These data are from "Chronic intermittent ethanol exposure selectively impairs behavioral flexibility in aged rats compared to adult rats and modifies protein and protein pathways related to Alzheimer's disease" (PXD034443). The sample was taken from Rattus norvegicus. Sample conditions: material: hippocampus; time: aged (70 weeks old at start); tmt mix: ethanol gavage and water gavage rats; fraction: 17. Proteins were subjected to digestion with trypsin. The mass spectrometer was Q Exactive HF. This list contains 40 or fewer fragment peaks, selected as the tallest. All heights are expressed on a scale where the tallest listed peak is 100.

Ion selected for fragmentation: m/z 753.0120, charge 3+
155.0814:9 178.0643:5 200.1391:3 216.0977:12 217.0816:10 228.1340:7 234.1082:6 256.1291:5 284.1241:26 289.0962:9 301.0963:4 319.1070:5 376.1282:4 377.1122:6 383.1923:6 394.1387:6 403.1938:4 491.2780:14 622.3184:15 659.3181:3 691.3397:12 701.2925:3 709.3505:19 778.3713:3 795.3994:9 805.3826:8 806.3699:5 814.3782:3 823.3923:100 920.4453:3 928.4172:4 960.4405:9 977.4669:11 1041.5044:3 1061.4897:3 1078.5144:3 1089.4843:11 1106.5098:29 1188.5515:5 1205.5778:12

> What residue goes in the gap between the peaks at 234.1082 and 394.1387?
Measured gap 160.0305 versus residue mass 160.0306: a match to cysteine (C) with carbamidomethylation.

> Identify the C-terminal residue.
Serine [S].

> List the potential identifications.
(tmtpro)-GEMSNPGEVC(cam)SALNLC(cam)QS (prob. 0.99)

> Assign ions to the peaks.
823.39 = b5+, 1106.51 = b8+, 284.12 = internal PGE, 709.35 = b4+, 622.32 = b3+, 491.28 = b2+, 1205.58 = b9+, 216.10 = y2-H2O+, 691.34 = b4-H2O+, 1089.48 = b8-NH3+, 977.47 = b7+, 217.08 = y2-NH3+, 795.40 = a5+, 289.10 = internal C(cam)Q, 960.44 = b7-NH3+, 155.08 = internal PG, 805.38 = y7+, 228.13 = internal LN, 394.14 = y3+, 234.11 = y2+, 383.19 = internal PGEV, 377.11 = y3-NH3+, 319.11 = internal C(cam)SA, 806.37 = b5-NH3+, 1188.55 = b9-NH3+, 301.10 = internal C(cam)SA-H2O, 376.13 = y3-H2O+, 920.45 = b6+, 1078.51 = a8+, 200.14 = internal LN-CO

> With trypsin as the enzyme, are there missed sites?
Missed sites: 0.

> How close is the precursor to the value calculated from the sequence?
Compared with the calculated m/z (753.0121), the error amounts to -0.2 ppm.

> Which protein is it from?
Prosaposin (Psap, P10960), residues 123 to 140.